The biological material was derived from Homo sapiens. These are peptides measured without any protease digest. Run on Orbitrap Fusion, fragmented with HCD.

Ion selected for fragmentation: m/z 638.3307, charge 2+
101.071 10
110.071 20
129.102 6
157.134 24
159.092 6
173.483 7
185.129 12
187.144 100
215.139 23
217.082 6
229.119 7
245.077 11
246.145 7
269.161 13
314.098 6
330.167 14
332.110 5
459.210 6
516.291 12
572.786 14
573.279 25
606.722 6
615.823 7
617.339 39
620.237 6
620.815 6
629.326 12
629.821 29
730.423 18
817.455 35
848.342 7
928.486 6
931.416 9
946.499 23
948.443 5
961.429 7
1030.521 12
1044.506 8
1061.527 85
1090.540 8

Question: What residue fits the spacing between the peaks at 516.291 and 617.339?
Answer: A gap of 101.048 fits threonine (T), residue mass 101.048.

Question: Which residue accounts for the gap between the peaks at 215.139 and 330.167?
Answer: Gap 115.028: aspartate (D), residue mass 115.027.

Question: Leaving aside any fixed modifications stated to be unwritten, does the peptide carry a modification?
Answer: No, there is none to report.

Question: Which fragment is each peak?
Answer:
246.145 y2
516.291 y4
617.339 y5
730.423 y6
817.455 y7
946.499 y8
1061.527 y9
215.139 b2
330.167 b3
459.210 b4
1030.521 b9
572.786 b10(2+)
229.119 y2-NH3
928.486 y8-H2O
1044.506 y9-NH3
187.144 a2
629.326 precursor-H2O(2+)
629.821 precursor-NH3(2+)
217.082 int. ES
245.077 int. DE
314.098 int. DES-H2O
332.110 int. DES

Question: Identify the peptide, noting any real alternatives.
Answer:
  TLDESLTNRNL (99%)

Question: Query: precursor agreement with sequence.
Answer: With a calculated m/z of 638.3306, the error comes to +0.2 ppm.

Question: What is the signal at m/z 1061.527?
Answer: m/z 1061.527 = y9; the last 9 residues (DESLTNRNL), charge 1+.

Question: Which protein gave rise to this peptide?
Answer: N-alpha-acetyltransferase 15, NatA auxiliary subunit (NAA15, Q9BXJ9), residues 789 to 799.